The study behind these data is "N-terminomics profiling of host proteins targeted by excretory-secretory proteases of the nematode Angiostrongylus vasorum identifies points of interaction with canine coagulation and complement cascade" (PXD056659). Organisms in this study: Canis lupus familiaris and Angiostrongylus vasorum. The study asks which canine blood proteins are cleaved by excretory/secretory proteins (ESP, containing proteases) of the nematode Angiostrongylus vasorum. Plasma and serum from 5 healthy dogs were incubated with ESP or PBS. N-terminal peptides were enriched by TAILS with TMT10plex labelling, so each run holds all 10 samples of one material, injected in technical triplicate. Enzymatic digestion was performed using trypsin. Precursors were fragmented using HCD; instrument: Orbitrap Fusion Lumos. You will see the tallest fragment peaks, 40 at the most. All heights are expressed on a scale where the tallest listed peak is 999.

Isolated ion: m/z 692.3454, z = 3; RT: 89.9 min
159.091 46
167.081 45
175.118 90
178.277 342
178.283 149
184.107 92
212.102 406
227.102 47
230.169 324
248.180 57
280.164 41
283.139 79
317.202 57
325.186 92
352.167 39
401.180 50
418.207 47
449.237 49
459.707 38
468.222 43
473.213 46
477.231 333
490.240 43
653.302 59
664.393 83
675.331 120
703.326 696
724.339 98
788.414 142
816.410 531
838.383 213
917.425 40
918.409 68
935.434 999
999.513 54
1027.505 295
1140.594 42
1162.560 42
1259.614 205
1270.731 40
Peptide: [+229.1629]-SC[+57.0215]PELPNIPNAYWER
Confidence in the match: very strong
Lower-ranked matches: none in contention
Chemical formula: C90[13C]4H140N23[15N]O27S; Calculated monoisotopic mass: 2074.0145 Da; Precursor mass error: -0.1 ppm; Matched intensity: 86%; Cleavages seen: 12 of 14; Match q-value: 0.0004; Termini: one end was not made by the enzyme; Residues the ladder does not order: P3-E4, W13-E14
Ions assigned:
immonium W 159.091
y(1) 175.118
internal PN-CO 184.107
internal PN 212.102
internal PE 227.102
whole tag 230.169
internal PNA 283.139
b(1) 317.202
internal LPN 325.186
a(2) 449.237
y(7)-NH3^2 459.707
y(7)^2 468.222
y(3)-NH3 473.213
b(2) 477.231
y(3) 490.240
y(4) 653.302
a(4) 675.331
b(4) 703.326
y(5) 724.339
a(5) 788.414
b(5) 816.410
y(6) 838.383
y(7)-H2O 917.425
y(7)-NH3 918.409
y(7) 935.434
a(7) 999.513
b(7) 1027.505
b(8) 1140.594
y(9) 1162.560
y(10) 1259.614